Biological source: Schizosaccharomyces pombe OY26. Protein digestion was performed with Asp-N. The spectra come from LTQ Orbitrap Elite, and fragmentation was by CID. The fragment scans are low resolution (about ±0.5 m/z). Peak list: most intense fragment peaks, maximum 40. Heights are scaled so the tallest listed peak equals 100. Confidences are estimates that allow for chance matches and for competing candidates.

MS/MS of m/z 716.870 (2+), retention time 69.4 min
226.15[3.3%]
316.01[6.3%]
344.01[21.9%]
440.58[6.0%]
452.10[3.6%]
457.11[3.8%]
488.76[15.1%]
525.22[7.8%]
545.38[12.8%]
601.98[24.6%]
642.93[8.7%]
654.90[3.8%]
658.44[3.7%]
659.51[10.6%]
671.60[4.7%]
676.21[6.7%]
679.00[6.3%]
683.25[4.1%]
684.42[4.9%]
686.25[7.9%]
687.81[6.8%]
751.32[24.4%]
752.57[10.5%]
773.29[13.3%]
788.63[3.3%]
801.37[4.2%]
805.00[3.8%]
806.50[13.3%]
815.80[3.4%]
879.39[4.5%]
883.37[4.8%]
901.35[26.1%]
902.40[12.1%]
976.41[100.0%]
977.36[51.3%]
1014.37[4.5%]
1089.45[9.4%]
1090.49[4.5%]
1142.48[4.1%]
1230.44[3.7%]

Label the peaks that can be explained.
316.01 is a3+ | 344.01 is b3+ | 457.11 is b4+ | 488.76 is y9++ | 525.22 is y5+ | 545.38 is y10++ | 601.98 is y11++ | 659.51 is y12++ | 751.32 is y7+ | 879.39 is y8+ | 976.41 is y9+ | 977.36 is y9+ iso1 | 1089.45 is y10+ | 1090.49 is y10+ iso1 | 1142.48 is b10+

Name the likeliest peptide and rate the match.
#1 DDILPKPESFSKG: confident, 99%

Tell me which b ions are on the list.
b3, b4 and b10.